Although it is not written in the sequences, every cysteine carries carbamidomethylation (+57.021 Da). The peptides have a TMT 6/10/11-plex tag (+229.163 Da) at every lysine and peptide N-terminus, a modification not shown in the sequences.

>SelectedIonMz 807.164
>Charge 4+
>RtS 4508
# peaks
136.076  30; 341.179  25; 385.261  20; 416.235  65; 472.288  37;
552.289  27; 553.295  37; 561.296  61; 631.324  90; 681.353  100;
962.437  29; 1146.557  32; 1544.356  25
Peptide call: ADHQPLTEASYVNIPTIALCNTDSPLR
Conf.: probable, 90%
Modifications: only the fixed ones
Molecular formula: C137[13C]4H226N37[15N]O46S
Backbone bonds with an ion: 8 of 26
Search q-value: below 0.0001
Taxon: Danio rerio
Neutral mass: 3224.627 Da
Order not fixed by the main ion series: A1-D2, P5-E8, A9-I17, A18-L19, C20-D23, P25-R27
Annotation: 681.353 b4 | 631.324 b10-H2O++ | 416.235 b2 | 561.296 b8++ | 472.288 y4 | 553.295 b3 | 1146.557 y10 | 136.076 imm(Y) | 962.437 y8 | 552.289 b8-H2O++ | 341.179 b4++ | 385.261 y3

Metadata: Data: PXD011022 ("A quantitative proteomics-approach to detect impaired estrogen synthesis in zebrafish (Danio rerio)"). This one is from Danio rerio. The sample: material: testis; time: 21 days exposure. Peptides were produced with trypsin as the protease. The data come from Q Exactive.